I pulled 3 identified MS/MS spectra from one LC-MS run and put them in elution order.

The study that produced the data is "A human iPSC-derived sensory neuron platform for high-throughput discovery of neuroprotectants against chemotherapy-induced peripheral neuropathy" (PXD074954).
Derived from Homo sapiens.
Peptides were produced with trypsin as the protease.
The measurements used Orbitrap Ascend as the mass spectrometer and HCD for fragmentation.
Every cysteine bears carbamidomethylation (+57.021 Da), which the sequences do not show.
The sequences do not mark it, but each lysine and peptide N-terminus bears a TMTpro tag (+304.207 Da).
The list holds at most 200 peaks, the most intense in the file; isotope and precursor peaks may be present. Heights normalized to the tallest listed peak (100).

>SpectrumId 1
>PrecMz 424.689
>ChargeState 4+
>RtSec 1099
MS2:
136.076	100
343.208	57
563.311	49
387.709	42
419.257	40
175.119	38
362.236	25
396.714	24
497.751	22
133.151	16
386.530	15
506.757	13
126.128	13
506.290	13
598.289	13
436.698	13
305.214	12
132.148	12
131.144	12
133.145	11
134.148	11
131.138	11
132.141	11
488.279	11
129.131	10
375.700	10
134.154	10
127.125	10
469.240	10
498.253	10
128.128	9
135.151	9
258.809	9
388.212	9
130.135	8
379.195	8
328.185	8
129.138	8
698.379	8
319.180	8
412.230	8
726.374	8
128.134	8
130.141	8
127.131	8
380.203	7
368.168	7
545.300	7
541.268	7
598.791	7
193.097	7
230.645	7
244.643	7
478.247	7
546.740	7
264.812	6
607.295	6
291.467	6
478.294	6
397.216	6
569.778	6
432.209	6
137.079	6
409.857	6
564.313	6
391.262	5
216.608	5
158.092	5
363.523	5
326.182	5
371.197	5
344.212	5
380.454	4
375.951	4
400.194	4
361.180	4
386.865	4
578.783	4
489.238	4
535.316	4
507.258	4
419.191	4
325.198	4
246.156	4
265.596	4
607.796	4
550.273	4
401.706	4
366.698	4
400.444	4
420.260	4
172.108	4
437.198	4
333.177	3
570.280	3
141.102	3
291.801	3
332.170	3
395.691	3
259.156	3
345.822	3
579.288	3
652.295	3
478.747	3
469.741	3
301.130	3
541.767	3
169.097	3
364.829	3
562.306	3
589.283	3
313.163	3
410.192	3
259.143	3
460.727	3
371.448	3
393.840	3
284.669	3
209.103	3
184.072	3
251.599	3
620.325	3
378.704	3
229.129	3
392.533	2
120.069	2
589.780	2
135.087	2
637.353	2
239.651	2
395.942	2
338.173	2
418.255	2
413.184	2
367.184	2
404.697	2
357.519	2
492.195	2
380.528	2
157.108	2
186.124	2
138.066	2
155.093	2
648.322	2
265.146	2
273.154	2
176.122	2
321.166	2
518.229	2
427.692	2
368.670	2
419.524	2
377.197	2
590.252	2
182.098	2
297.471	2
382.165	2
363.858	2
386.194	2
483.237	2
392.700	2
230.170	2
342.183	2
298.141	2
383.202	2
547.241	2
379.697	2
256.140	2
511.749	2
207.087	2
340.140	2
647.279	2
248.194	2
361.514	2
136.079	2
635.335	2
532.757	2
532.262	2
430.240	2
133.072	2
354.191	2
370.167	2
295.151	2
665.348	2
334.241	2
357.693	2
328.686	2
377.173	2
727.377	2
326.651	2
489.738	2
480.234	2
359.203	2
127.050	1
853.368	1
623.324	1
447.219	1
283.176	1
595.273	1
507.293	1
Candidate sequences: {"GGSGYHS(+79.97)RS(+79.97)PAR": 0.98}
From protein: Serine/arginine repetitive matrix protein 2 (SRRM2, Q9UQ35)
Taxon: Homo sapiens
Assignments:
* 126.13 = tag reporter
* 127.13 = tag reporter
* 127.13 = tag reporter
* 128.13 = tag reporter
* 128.13 = tag reporter
* 129.13 = tag reporter
* 129.14 = tag reporter
* 130.14 = tag reporter
* 130.14 = tag reporter
* 131.14 = tag reporter
* 131.14 = tag reporter
* 132.14 = tag reporter
* 132.15 = tag reporter
* 133.15 = tag reporter
* 133.15 = tag reporter
* 134.15 = tag reporter
* 134.15 = tag reporter
* 135.15 = tag reporter
* 136.08 = imm Y
* 137.08 = imm Y 13C
* 141.10 = int PA-CO
* 157.11 = y1-H2O
* 158.09 = y1-NH3
* 169.10 = int PA
* 172.11 = y3++
* 175.12 = y1
* 176.12 = y1 13C
* 229.13 = y2-NH3
* 246.16 = y2
* 284.67 = y5-H3PO4++
* 301.13 = int YH
* 305.21 = intact tag
* 325.20 = y3-H2O
* 326.18 = y3-NH3
* 334.24 = a1
* 343.21 = y3
* 344.21 = y3 13C
* 362.24 = b1
* 368.17 = y6-H3PO4++
* 368.67 = y6-H3PO4++ 13C
* 391.26 = a2
* 400.19 = parent-H3PO4++++
* 400.44 = parent-H3PO4++++ 13C
* 412.23 = y4-H3PO4
* 419.26 = b2
* 420.26 = b2 13C
* 436.70 = y7-H3PO4++
* 437.20 = y7-H3PO4++ 13C
* 478.29 = a3
* 488.28 = b3-H2O
* 492.20 = y4-H2O
* 506.29 = b3
* 507.29 = b3 13C
* 518.23 = y8-H3PO4++
* 535.32 = a4
* 545.30 = b4-H2O
* 546.74 = y9-H3PO4++
* 547.24 = y9-H3PO4++ 13C
* 563.31 = b4
* 564.31 = b4 13C
* 590.25 = y10-H3PO4++
* 698.38 = a5
* 726.37 = b5
* 727.38 = b5 13C

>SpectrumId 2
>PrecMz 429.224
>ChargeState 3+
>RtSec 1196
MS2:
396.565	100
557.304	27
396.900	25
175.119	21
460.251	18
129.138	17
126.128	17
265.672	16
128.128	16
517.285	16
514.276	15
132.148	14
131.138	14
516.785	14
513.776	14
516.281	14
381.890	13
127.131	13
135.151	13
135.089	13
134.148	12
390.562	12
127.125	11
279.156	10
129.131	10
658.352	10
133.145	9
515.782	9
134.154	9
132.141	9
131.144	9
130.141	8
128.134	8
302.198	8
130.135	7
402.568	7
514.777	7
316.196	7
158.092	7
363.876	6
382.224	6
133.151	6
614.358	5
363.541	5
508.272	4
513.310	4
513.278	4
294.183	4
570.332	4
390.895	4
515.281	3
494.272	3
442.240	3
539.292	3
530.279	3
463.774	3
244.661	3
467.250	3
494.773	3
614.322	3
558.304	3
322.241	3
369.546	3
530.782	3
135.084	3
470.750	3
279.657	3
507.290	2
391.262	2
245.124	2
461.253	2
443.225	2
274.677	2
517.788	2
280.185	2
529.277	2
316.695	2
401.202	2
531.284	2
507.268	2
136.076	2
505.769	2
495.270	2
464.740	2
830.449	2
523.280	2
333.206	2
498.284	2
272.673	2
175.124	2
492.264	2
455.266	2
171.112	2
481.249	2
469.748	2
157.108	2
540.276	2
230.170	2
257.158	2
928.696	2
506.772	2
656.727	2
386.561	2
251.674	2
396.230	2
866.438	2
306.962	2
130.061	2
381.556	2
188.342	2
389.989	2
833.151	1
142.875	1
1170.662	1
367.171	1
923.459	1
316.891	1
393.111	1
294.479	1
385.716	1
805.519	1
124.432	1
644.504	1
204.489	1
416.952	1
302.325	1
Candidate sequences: {"S(+79.97)RTPPTSR": 0.95}
From protein: Serine/arginine repetitive matrix protein 2 (SRRM2, Q9UQ35)
Taxon: Homo sapiens
Assignments:
* 126.13 = tag reporter
* 127.13 = tag reporter
* 127.13 = tag reporter
* 128.13 = tag reporter
* 128.13 = tag reporter
* 129.13 = tag reporter
* 129.14 = tag reporter
* 130.14 = tag reporter
* 130.14 = tag reporter
* 131.14 = tag reporter
* 131.14 = tag reporter
* 132.14 = tag reporter
* 132.15 = tag reporter
* 133.15 = tag reporter
* 133.15 = tag reporter
* 134.15 = tag reporter
* 134.15 = tag reporter
* 135.15 = tag reporter
* 157.11 = y1-H2O
* 158.09 = y1-NH3
* 175.12 = y1
* 245.12 = y2-NH3
* 265.67 = b2-H3PO4++
* 279.16 = y5++
* 279.66 = y5++ 13C
* 316.20 = b3-H3PO4++
* 316.70 = b3-H3PO4++ 13C
* 396.57 = parent-H3PO4+++
* 396.90 = parent-H3PO4+++ 13C
* 442.24 = y4-H2O
* 443.23 = y4-NH3
* 460.25 = y4
* 461.25 = y4 13C
* 463.77 = b6-H3PO4++
* 507.29 = b7-H3PO4++
* 539.29 = y5-H2O
* 540.28 = y5-NH3
* 557.30 = y5
* 558.30 = y5 13C
* 658.35 = y6
* 923.46 = b5

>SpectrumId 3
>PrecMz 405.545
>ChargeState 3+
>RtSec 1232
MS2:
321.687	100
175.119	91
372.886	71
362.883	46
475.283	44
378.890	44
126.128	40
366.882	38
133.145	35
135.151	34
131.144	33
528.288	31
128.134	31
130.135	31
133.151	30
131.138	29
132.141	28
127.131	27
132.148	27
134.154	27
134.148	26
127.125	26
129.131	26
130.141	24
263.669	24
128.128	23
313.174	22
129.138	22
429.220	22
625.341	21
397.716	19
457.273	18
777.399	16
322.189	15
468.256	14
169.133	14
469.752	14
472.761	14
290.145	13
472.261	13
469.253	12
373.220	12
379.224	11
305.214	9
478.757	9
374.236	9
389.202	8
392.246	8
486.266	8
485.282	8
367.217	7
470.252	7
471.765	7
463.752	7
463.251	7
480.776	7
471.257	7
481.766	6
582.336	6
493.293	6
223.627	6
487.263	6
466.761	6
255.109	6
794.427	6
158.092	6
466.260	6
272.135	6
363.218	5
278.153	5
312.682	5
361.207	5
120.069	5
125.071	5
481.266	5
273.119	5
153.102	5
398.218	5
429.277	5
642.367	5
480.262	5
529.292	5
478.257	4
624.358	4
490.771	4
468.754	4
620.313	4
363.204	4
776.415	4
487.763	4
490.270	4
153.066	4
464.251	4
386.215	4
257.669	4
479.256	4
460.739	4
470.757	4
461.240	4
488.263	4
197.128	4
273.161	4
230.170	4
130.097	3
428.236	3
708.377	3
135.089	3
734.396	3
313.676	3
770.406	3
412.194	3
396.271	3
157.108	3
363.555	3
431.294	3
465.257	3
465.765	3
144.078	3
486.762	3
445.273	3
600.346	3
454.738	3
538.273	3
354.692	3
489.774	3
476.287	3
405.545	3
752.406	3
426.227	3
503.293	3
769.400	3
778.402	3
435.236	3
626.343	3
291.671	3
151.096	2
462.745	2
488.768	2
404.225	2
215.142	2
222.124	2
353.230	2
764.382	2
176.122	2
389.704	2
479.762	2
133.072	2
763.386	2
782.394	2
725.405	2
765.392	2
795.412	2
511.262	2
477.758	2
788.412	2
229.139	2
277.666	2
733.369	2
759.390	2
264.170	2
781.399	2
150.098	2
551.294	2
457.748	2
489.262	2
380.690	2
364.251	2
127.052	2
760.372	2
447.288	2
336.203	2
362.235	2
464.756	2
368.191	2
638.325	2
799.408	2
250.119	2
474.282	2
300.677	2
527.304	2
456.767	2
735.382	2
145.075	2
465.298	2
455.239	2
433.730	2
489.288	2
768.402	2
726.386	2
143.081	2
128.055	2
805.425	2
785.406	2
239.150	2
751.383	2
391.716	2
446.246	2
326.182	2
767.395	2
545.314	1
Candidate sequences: {"ST(+79.97)PVRDR": 0.99}
From protein: Apoptotic chromatin condensation inducer in the nucleus (ACIN1, Q9UKV3)
Taxon: Homo sapiens
Assignments:
* 126.13 = tag reporter
* 127.13 = tag reporter
* 127.13 = tag reporter
* 128.13 = tag reporter
* 128.13 = tag reporter
* 129.13 = tag reporter
* 129.14 = tag reporter
* 130.14 = tag reporter
* 130.14 = tag reporter
* 131.14 = tag reporter
* 131.14 = tag reporter
* 132.14 = tag reporter
* 132.15 = tag reporter
* 133.15 = tag reporter
* 133.15 = tag reporter
* 134.15 = tag reporter
* 134.15 = tag reporter
* 135.15 = tag reporter
* 157.11 = y1-H2O
* 158.09 = y1-NH3
* 169.13 = int PV-CO
* 175.12 = y1
* 176.12 = y1 13C
* 197.13 = int PV
* 223.63 = y3++
* 272.14 = y2-H2O
* 273.12 = y2-NH3
* 273.16 = y4++
* 290.15 = y2
* 305.21 = intact tag
* 312.68 = y5-H2O++
* 313.17 = y5-NH3++
* 313.68 = y5-NH3++ 13C
* 321.69 = y5++
* 322.19 = y5++ 13C
* 353.23 = int PVR
* 363.20 = y6-H3PO4++
* 364.25 = a1
* 372.89 = parent-H3PO4+++
* 373.22 = parent-H3PO4+++ 13C
* 392.25 = b1
* 405.55 = parent+++
* 412.19 = y6++
* 428.24 = y3-H2O
* 429.22 = y3-NH3
* 446.25 = y3
* 468.26 = int PVRD
* 471.77 = b6-H3PO4++
* 475.28 = b2-H3PO4
* 476.29 = b2-H3PO4 13C
* 527.30 = y4-H2O
* 528.29 = y4-NH3
* 529.29 = y4-NH3 13C
* 545.31 = y4
* 624.36 = y5-H2O
* 625.34 = y5-NH3
* 626.34 = y5-NH3 13C
* 642.37 = y5
* 725.41 = y6-H3PO4